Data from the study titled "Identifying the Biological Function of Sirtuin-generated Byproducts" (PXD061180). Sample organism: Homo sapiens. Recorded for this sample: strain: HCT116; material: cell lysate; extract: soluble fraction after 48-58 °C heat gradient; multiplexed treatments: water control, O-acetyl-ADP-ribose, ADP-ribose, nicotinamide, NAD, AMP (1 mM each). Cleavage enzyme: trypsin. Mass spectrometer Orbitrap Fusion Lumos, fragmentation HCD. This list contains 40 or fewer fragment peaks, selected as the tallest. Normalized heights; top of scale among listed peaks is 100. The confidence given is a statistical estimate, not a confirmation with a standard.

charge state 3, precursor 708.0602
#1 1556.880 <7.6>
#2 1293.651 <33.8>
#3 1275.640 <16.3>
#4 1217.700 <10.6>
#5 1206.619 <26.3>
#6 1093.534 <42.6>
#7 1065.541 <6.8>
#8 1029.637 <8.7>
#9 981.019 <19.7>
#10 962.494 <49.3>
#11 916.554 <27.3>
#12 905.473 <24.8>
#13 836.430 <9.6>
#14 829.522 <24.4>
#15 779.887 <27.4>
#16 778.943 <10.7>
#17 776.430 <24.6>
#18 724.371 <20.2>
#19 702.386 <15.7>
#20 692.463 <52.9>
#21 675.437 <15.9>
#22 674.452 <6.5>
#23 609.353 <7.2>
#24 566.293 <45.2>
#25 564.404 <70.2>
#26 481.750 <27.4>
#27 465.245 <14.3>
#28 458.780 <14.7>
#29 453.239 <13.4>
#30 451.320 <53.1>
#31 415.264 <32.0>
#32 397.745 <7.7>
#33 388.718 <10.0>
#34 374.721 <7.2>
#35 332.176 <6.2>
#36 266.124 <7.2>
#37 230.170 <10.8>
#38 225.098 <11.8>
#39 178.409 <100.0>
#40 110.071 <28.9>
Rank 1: [TMTpro]-C[Carbamidomethyl]TPIEGMLSHQLK[TMTpro] (confidence 99%)
Elemental formula: C80[13C]14H158N20[15N]4O26S2
Theoretical neutral mass: 2121.1572 Da
Matched intensity: 77%
Backbone bonds with an ion: 11 of 12
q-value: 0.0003
Taxon: Homo sapiens
Observed mass: 2121.159 Da
Cleavage: one end was not made by the enzyme
Stretches of unproven order: P3-I4
Fragment annotation: [(564.404, "y2"), (451.320, "y1"), (692.463, "y3"), (962.494, "b6"), (566.293, "b2"), (1093.534, "b7"), (1293.651, "b9"), (415.264, "y4++"), (110.071, "imm. H"), (779.887, "b11++"), (916.554, "y5"), (1206.619, "b8"), (905.473, "b5"), (776.430, "b4"), (829.522, "y4"), (1275.640, "b9-H2O"), (675.437, "y3-NH3"), (702.386, "prec-NH3+++"), (458.780, "y5++"), (465.245, "b1"), (225.098, "int. SH"), (778.943, "y11++"), (1217.700, "y8"), (836.430, "b12++"), (1029.637, "y6"), (1556.880, "y11"), (266.124, "int. HQ"), (609.353, "y8++"), (1065.541, "a7"), (674.452, "y3-H2O")]